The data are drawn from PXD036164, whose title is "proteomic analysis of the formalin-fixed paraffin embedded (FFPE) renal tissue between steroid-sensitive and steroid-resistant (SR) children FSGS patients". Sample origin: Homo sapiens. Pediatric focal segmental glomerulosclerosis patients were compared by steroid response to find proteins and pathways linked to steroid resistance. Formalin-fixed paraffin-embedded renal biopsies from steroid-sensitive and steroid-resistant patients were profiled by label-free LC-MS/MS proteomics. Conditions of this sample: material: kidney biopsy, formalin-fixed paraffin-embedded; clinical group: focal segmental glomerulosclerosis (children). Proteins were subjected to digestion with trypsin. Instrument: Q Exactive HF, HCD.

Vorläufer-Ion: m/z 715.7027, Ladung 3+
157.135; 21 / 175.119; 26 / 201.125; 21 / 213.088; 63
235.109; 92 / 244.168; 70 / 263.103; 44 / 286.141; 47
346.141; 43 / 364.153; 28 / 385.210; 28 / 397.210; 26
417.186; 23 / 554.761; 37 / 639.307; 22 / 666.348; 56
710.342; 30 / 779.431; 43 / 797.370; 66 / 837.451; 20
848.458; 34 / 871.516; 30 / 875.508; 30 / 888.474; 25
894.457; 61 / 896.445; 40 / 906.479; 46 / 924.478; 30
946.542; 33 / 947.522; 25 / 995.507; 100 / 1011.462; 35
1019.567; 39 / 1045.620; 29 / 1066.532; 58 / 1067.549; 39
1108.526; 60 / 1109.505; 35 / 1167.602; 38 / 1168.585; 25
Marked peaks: 639.31 [y5]; 710.34 [y6 +A]; 797.37 [y7 +S]; 896.45 [y8 +V]; 1011.46 [y9 +D]; 1108.53 [y10 +P]; 554.76 [y10++]; 837.45 [b7]; 924.48 [b8 +S]; 906.48 [b8-H2O]; 1019.57 [b9-H2O]; 346.14 [internal TDF-H2O]; 364.15 [internal TDF]
Ranked matches:
1) TIVLH[Carbamidomethyl]DTSLPDVSATDFEK (30%)